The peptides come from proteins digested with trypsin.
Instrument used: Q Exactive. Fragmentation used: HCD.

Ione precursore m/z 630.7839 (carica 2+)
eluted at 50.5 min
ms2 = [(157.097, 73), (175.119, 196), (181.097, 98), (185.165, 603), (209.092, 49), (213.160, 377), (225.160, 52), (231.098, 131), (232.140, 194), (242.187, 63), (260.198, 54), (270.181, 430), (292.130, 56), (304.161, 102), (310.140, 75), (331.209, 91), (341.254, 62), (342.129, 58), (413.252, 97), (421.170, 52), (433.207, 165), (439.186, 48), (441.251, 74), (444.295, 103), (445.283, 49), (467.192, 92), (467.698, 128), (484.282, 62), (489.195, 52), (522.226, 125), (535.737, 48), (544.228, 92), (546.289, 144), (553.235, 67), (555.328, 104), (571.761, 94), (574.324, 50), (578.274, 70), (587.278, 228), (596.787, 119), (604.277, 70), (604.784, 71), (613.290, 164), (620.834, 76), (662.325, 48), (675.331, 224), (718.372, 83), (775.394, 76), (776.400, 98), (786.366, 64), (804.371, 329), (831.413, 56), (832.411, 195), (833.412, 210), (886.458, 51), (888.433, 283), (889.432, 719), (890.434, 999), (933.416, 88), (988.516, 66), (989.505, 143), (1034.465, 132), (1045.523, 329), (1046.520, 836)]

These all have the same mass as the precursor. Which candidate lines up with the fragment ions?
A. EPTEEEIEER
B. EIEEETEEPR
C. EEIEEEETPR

Answer: A, EPTEEEIEER. b and y ions with a match: 8 for A, 1 for B and 1 for C.

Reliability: very strong
Fragment annotation:
175.119	y1
209.092	b2-H2O
304.161	y2
310.140	b3-H2O
433.207	y3
439.186	b4-H2O
546.289	y4
675.331	y5
786.366	y6-H2O
804.371	y6
933.416	y7
1034.465	y8